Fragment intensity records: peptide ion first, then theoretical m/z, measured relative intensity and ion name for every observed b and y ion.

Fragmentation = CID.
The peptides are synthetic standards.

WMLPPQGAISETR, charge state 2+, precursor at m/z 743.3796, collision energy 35
276.17  3 y2
318.13  13 b2
431.21  11 b3
479.75  4 y9^2
492.24  4 y4
528.26  100 b4
584.82  32 y11^2
605.33  2 y5
676.36  3 y6
733.38  6 y7
753.38  1 b6
881.43  2 b8
958.50  10 y9
994.52  3 b9
1055.55  70 y10
1168.63  11 y11
1210.59  2 b11

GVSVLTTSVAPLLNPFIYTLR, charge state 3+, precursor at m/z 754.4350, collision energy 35
244.13  2 b3
288.20  4 y2
333.20  1 y5^2
343.20  2 b4
389.25  8 y3
455.26  61 y7^2
456.28  18 b5
512.28  33 y8^2
552.31  44 y4
557.33  5 b6
568.83  7 y9^2
625.37  6 y10^2
658.38  26 b7
665.40  45 y5
673.90  54 y11^2
709.41  42 y12^2
745.41  43 b8
802.46  24 y14^2
812.47  20 y6
844.48  29 b9
852.99  27 y15^2
903.51  21 y16^2
909.52  100 y7
915.51  16 b10
960.05  17 y17^2
1009.59  15 y18^2
1012.57  3 b11
1023.56  27 y8
1053.10  13 y19^2
1102.64  1 y20^2
1125.65  9 b12
1136.65  7 y9
1238.74  6 b13
1346.78  4 y11
1352.78  8 b14
1417.82  2 y12

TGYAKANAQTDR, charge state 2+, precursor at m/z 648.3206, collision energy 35
290.15  2 y2
322.14  22 b3
391.19  4 y3
393.18  15 b4
452.24  21 y8^2
453.23  2 b9^2
487.75  22 y9^2
503.75  3 b10^2
519.25  14 y4
521.27  5 b5
561.26  3 b11^2
569.29  33 y10^2
590.29  20 y5
592.31  17 b6
597.80  12 y11^2
704.33  43 y6
706.35  9 b7
775.37  100 y7
777.39  8 b8
903.46  33 y8
905.45  5 b9
974.50  16 y9
1121.52  15 b11

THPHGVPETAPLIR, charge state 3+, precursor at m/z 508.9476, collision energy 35
239.11  3 b2
249.67  4 y4^2
315.16  7 b6^2
363.69  2 b7^2
428.21  6 b8^2
448.76  100 y8^2
478.73  7 b9^2
498.34  20 y4
569.38  3 y5
629.32  46 b6
643.86  11 y12^2
670.42  8 y6
799.47  1 y7
855.41  1 b8
896.52  5 y8
1027.50  1 b10

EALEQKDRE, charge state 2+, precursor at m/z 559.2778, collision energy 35
201.09  12 b2
304.16  51 y2
314.17  2 b3
402.70  19 y6^2
419.19  51 y3
443.21  37 b4
459.24  42 y7^2
485.75  47 b8^2
494.76  100 y8^2
547.28  63 y4
571.27  5 b5
675.34  91 y5
699.37  7 b6
804.38  42 y6
814.39  28 b7
917.47  7 y7
970.50  2 b8
988.51  2 y8

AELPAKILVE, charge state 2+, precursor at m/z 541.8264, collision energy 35
201.09  22 b2
247.13  12 y2
314.17  34 b3
360.21  4 y3
385.24  18 y7^2
411.22  2 b4
418.77  3 b8^2
441.79  49 y8^2
468.30  28 b9^2
473.30  4 y4
482.26  3 b5
506.31  3 y9^2
601.39  2 y5
610.36  3 b6
672.43  3 y6
723.44  5 b7
769.48  100 y7
836.52  22 b8
882.57  10 y8
935.59  35 b9

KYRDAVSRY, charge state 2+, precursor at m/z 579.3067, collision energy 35
292.17  3 b2
338.18  3 y2
410.72  3 b7^2
425.21  8 y3
433.73  16 y7^2
448.27  19 b3
488.77  100 b8^2
515.26  19 y8^2
524.28  5 y4
563.29  54 b4
595.32  57 y5
634.33  3 b5
710.35  27 y6
733.40  8 b6
820.43  5 b7

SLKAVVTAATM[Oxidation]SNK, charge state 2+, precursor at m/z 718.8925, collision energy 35
261.16  2 y2
329.22  9 b3
348.19  5 y3
385.74  4 b8^2
400.26  29 b4
469.73  1 y9^2
471.78  6 b10^2
495.22  8 y4
499.32  50 b5
545.30  1 b11^2
554.79  5 y11^2
588.82  3 b12^2
596.27  20 y5
598.39  44 b6
618.83  64 y12^2
645.84  2 b13^2
667.31  37 y6
675.38  8 y13^2
699.44  20 b7
738.35  31 y7
770.48  20 b8
839.39  78 y8
841.51  16 b9
938.46  100 y9
942.56  6 b10
1037.53  54 y10
1089.60  5 b11
1108.57  52 y11
1176.63  3 b12
1236.66  3 y12
1290.67  3 b13

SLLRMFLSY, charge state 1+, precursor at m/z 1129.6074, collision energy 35
314.21  1 b3
470.31  54 b4
529.27  5 y4
601.35  16 b5
660.31  3 y5
748.42  22 b6
816.41  44 y6
861.50  48 b7
929.49  21 y7
948.53  100 b8
1042.58  2 y8